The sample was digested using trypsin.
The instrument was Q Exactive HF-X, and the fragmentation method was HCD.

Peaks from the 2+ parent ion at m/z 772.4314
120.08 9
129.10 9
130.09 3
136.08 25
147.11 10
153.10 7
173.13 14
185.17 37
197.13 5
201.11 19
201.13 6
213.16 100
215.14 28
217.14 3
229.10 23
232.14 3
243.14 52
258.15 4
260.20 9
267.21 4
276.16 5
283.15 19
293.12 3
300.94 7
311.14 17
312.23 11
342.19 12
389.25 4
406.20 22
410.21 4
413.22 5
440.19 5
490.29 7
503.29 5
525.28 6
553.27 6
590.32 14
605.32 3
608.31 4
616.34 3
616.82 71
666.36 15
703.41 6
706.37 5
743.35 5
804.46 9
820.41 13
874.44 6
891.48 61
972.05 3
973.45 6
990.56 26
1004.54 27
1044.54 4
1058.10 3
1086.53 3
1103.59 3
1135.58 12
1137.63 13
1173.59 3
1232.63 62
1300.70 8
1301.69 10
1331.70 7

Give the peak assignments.
147.11 -> y1 +K, 260.20 -> y2 +I, 389.25 -> y3 +E, 490.29 -> y4 +T, 605.32 -> y5 +D, 706.37 -> y6 +T, 820.41 -> y7 +N, 1004.54 -> y9 +LA, 1135.58 -> y10 +M, 1232.63 -> y11 +P, 616.82 -> y11++, 1331.70 -> y12 +V, 666.36 -> y12++, 213.16 -> b2 +LV, 312.23 -> b3 +V, 129.10 -> y1-H2O, 130.09 -> y1-NH3, 608.31 -> y11-NH3++, 185.17 -> a2, 197.13 -> internal VP, 201.11 -> internal PM-CO, 229.10 -> internal PM, 342.19 -> internal PML

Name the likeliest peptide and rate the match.
LVVPMLANTDTEIK, 99%
Further peaks fit a co-eluting peptide: LEYFVSTLSNIEK/2 at m/z 771.92, with 243.14 -> b2, 276.16 -> y2, 406.20 -> b3, 503.29 -> y4, 553.27 -> b4, 590.32 -> y5, 703.41 -> y6, 804.46 -> y7, 990.56 -> y9, 1137.63 -> y10, 1300.70 -> y11